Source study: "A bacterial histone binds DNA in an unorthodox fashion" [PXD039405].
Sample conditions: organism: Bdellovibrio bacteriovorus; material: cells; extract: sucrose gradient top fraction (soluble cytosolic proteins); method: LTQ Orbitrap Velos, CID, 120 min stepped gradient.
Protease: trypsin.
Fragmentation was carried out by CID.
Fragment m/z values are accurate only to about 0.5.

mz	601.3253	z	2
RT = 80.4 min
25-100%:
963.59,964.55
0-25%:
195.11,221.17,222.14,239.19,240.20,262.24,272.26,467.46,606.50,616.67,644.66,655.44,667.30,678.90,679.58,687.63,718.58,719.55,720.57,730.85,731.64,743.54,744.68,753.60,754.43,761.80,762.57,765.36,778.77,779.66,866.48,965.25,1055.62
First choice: THPFLQSMLK (confidence 0.98)
Mods: none
Precursor mass error: +2.9 ppm
Matched intensity: 74%
Bonds covered: 3 of 9
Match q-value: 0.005
Identified fragments:
| m/z | ion |
|---|---|
| 719.55 | y6 |
| 866.48 | y7 |
| 963.59 | y8 |
| 239.19 | b2 |
| 222.14 | b2-NH3 |
| 720.57 | y6+i |
| 964.55 | y8+i |